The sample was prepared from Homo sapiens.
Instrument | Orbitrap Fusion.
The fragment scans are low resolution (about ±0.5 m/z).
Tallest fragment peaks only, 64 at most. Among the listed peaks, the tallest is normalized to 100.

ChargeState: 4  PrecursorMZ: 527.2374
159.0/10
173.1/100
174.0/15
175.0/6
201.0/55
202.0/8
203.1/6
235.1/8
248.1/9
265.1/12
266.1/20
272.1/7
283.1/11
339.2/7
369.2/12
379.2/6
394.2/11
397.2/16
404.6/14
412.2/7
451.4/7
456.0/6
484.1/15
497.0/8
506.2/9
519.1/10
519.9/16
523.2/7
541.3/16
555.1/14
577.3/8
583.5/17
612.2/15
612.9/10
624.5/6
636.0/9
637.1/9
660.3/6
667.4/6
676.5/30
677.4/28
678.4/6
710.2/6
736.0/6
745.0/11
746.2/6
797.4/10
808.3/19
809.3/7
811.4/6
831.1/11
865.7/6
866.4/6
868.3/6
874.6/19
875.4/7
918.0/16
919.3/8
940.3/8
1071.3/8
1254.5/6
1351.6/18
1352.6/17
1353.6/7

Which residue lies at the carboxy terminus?
Lysine, K.

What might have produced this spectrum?
AEASSGDHPTDTEMK(+8)EEQK(+8) (prob. 99%)

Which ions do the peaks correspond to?
283.1 -> y2, 412.2 -> y3, 541.3 -> y4, 339.2 -> y5 2+, 808.3 -> y6, 404.6 -> y6 2+, 519.9 -> y8 2+, 1254.5 -> y10, 1351.6 -> y11, 676.5 -> y11 2+, 745.0 -> y12 2+, 831.1 -> y14 2+, 874.6 -> y15 2+, 583.5 -> y15 3+, 918.0 -> y16 2+, 612.2 -> y16 3+, 636.0 -> y17 3+, 201.0 -> b2, 272.1 -> b3, 265.1 -> y2-H2O, 266.1 -> y2-NH3, 394.2 -> y3-H2O, 523.2 -> y4-H2O, 660.3 -> y5-NH3, 667.4 -> y11-H2O 2+, 736.0 -> y12-H2O 2+, 173.1 -> a2, 809.3 -> y6 13C, 1352.6 -> y11 13C

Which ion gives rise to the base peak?
At m/z 173.1 the ion is a2, which denotes the first 2 residues (AE), charge 1+, minus CO.

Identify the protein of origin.
Peptidyl-prolyl cis-trans isomerase FKBP4 (FKBP4, Q02790), residues 427 to 445.

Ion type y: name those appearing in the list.
y2, y3, y4, y5, y6, y8, y10, y11, y12, y14, y15, y16 and y17.